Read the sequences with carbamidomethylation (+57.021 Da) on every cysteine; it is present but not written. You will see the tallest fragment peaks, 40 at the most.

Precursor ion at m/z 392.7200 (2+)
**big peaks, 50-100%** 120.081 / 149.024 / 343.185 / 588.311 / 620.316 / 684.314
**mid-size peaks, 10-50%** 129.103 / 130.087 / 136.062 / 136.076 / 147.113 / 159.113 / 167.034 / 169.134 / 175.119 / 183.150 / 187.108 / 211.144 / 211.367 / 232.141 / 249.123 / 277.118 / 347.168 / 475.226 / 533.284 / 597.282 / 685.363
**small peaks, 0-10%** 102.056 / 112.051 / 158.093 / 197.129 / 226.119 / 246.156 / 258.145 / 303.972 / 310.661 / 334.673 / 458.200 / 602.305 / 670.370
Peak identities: 175.119 is y1+; 232.141 is y2+; 347.168 is y3+; 475.226 is y4+; 588.311 is y5+; 685.363 is y6+; 343.185 is y6++; 197.129 is b2+; 158.093 is y1-NH3+; 458.200 is y4-NH3+; 334.673 is y6-NH3++; 169.134 is a2+
Ranked matches: {"VPLQDGR": "very strong"}
Modified residues: none; Calculated monoisotopic mass: 783.4239 Da; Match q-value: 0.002; Species: Mus musculus; Measured neutral mass: 783.425 Da; Order not shown by the fragments: none

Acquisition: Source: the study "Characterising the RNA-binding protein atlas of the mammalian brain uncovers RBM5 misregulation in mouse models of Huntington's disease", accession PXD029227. Sample: Mus musculus. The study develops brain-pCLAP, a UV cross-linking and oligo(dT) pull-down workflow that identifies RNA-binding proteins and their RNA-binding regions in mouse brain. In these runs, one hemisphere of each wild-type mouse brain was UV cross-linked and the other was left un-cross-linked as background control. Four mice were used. Recorded for this sample: material: brain hemisphere dissociated cells; genotype: wild type (R6/2 littermate); treatment: UV cross-linked (254 nm); extract: oligo(dT) pull-down of RNA-bound peptides; method: Q Exactive HF, C18 nanoLC, DDA. Protease: trypsin. Fragmented by HCD.